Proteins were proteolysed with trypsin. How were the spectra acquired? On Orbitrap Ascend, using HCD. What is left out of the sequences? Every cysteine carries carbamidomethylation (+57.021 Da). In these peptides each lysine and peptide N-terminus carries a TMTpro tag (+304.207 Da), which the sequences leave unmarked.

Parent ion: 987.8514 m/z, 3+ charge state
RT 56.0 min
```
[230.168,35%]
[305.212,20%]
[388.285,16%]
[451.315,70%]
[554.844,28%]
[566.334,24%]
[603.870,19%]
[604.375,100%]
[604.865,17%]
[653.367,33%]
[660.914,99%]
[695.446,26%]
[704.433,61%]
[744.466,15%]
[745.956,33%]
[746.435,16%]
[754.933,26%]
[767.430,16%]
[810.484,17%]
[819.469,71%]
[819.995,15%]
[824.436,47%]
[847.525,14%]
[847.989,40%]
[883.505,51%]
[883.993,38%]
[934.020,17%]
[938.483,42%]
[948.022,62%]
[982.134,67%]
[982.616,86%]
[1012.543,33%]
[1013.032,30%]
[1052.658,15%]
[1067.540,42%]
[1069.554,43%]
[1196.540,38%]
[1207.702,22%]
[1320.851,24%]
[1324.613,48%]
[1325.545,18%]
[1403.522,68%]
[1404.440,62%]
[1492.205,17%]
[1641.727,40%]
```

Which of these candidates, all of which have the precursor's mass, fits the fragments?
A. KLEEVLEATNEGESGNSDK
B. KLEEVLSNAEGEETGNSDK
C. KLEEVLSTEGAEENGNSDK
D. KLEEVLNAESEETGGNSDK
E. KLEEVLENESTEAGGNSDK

Candidate C, KLEEVLSTEGAEENGNSDK. The counts of b and y ions that match are 9 for A, 10 for B, 18 for C, 9 for D and 9 for E.

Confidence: 99%
Fragment annotation: 305.212 is cleaved tag | 451.315 is y1 | 554.844 is b4^2 | 566.334 is y2 | 604.375 is b5^2 | 653.367 is y3 | 660.914 is b6^2 | 704.433 is b7^2 | 745.956 is b8-18^2 | 746.435 is b8-17^2 | 767.430 is y4 | 810.484 is b9-18^2 | 819.469 is b9^2 | 824.436 is y5 | 847.989 is b10^2 | 883.505 is b11^2 | 938.483 is y6 | 948.022 is b12^2 | 1012.543 is b13^2 | 1067.540 is y7 | 1069.554 is b14^2 | 1196.540 is y8 | 1320.851 is b6 | 1324.613 is y10 | 1641.727 is y13